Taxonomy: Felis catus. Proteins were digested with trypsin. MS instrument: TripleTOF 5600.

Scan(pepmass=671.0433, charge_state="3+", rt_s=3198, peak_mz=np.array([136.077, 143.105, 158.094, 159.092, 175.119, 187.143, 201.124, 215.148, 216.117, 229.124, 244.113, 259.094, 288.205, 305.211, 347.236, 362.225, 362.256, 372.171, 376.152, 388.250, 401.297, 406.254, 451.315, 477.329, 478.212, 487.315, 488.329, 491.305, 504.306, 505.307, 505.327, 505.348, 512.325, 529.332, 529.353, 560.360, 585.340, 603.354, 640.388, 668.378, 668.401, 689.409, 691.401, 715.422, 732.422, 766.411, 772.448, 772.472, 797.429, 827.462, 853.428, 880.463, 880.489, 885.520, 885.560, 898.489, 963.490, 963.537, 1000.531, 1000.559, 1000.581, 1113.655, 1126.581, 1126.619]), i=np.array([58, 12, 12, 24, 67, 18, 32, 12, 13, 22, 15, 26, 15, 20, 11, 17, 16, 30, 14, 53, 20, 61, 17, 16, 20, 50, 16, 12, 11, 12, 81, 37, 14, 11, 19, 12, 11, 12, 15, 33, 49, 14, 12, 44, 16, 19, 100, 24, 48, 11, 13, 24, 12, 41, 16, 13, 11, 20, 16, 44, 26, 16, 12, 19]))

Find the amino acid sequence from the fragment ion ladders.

Precursor at m/z 671.0433 and 3+, hence neutral mass 2010.108 Da.

Here is the y series, read from the C-terminus and starting from water plus a proton (19.018):
y1 175.119: +156.101 = R
y2 288.205: +113.086 = L/I
y4 529.353: +241.148 = a gap (could be L/I + Q, in either order)
y5 715.422: +186.069 = W
y6 772.448: +57.026 = G
y7 885.520: +113.072 = L/I
y8 1000.559: +115.039 = D
y9 1113.655: +113.096 = L/I
Remainder from the last y ion to MH+: 897.46 = an unresolved gap

In the b series, reading runs from the N-terminus and begins at a proton (1.007):
b1 406.254: +405.247 = T with the terminal +304.21
b2 505.327: +99.073 = V
b3 668.401: +163.074 = Y
b4 797.429: +129.028 = E
b5 898.489: +101.060 = T
b7 1126.581: +228.092 = a gap (could be D + L/I, or E + V, or M + P, or N + N, in either order)

What the steps support is (itraq8)-TVYETLDLGW[241.148 Da]LR; they leave the rest open. I and L are not distinguished.

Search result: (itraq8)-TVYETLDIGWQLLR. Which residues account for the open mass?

The gap of 241.148 is QL, calculated 241.143.
Its calculated mass is 2010.109 Da, and the precursor gives 2010.108.

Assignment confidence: 99%
Annotated peaks: [(772.448, "y6"), (505.327, "b2"), (175.119, "y1"), (406.254, "b1"), (136.077, "Imm-Y"), (487.315, "b2-H2O"), (668.401, "b3"), (797.429, "b4"), (715.422, "y5"), (1000.559, "y8"), (885.520, "y7"), (880.463, "b5-H2O"), (159.092, "Imm-W"), (305.211, "cleaved tag"), (529.353, "y4"), (1113.655, "y9"), (477.329, "a2"), (640.388, "a3"), (288.205, "y2"), (512.325, "y4-NH3"), (898.489, "b5"), (1126.581, "b7"), (158.094, "y1-NH3")]